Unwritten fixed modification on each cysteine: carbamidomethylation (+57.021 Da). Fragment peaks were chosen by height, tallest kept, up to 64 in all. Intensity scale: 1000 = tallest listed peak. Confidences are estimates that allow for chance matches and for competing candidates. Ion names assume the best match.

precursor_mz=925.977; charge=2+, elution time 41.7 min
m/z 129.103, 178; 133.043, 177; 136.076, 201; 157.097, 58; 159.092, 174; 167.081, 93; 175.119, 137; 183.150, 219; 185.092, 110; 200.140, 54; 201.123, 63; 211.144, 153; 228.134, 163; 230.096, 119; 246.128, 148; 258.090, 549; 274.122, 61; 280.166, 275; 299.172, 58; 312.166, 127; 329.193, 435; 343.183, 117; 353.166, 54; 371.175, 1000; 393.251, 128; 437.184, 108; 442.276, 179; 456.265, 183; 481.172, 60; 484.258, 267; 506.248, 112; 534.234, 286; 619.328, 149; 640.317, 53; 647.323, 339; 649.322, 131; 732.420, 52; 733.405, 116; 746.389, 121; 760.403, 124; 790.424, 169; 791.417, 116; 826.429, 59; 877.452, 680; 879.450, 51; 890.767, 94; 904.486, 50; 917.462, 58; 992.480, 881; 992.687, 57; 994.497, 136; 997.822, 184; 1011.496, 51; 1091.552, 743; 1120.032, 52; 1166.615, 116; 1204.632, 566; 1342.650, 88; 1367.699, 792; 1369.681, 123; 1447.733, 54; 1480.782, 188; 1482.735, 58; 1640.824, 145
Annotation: no ion series assigned
Peptide call: none found
Precursor neutral mass: 1849.939 Da

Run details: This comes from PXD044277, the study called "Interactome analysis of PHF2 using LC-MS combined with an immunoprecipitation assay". The sample is from Homo sapiens. Experimental condition: strain: HepG2; material: cells; genotype: overexpression of Flag/SBP-tagged PHF2; extract: streptavidin affinity pull-down; treatment: bait: Flag/SBP-PHF2. The enzyme used for digestion was trypsin. Spectra from Q Exactive, fragmentation method HCD.